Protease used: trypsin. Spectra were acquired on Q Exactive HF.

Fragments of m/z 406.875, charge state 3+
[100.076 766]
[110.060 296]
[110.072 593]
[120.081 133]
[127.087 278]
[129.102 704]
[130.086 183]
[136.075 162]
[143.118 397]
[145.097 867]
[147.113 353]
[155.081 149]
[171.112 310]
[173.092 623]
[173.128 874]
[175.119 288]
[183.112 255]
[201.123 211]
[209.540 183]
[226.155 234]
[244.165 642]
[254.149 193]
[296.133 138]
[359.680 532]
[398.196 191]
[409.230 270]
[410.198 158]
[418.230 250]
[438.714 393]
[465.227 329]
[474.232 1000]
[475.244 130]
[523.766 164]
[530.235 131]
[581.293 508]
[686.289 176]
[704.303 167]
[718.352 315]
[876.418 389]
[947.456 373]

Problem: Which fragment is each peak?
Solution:
  110.07 imm. H
  129.10 y1-18
  130.09 y1-17
  136.08 imm. Y
  143.12 internal VA-28
  145.10 a2
  147.11 y1
  155.08 b2-18
  171.11 internal VA
  173.09 b2
  173.13 internal TV-28
  183.11 internal TV-18
  201.12 internal TV
  226.16 y2-18
  244.17 y2
  254.15 b3-18
  296.13 internal GTH
  359.68 y6^2
  410.20 y7^2
  418.23 y4
  438.71 y8^2
  465.23 y9-18^2
  474.23 y9^2
  523.77 y10^2
  581.29 y5
  718.35 y6
  876.42 y8
  947.46 y9

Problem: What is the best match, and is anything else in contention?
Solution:
* ATVAGTHYSSPK [99%]

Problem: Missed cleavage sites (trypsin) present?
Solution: Count: 0.

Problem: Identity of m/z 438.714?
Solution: m/z 438.714 is identified as y8^2, representing the last 8 residues (GTHYSSPK), charge 2+.

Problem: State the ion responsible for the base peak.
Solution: At m/z 474.232: y9^2, corresponding to the last 9 residues (AGTHYSSPK), charge 2+.

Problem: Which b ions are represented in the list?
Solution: b2.